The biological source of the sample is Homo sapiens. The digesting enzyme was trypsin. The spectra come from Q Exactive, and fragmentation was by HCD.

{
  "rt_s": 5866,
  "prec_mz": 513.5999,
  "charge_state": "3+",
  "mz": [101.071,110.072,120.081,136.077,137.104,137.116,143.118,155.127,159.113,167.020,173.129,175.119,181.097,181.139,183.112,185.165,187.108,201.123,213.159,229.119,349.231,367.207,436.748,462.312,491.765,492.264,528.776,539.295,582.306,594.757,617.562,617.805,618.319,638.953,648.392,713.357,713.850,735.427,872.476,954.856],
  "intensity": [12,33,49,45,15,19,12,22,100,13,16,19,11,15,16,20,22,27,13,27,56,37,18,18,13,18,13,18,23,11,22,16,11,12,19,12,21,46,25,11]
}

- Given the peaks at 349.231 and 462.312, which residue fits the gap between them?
  Delta = 113.081; match: leucine or isoleucine (L/I) (residue mass 113.084).

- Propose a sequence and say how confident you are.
  LDFYQHSWLPAR[Label:13C(6)]
Posterior probability: 99%

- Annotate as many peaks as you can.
  - imm(Q), 101.071
- imm(H), 110.072
- imm(F), 120.081
- imm(Y), 136.077
- y3++, 175.119
- y1+, 181.139
- a2+, 201.123
- b2+, 229.119
- y3+, 349.231
- y7++, 436.748
- y4+, 462.312
- y8-H2O++, 491.765
- y8-NH3++, 492.264
- y9++, 582.306
- y5+, 648.392
- y11++, 713.357
- y6+, 735.427
- y7+, 872.476

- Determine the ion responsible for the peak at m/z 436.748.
  The m/z 436.748 peak is y7++, meaning the last 7 residues (HSWLPAR), charge 2+.

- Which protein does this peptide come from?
  MYG1 exonuclease (MYG1, Q9HB07), residues 232 to 243.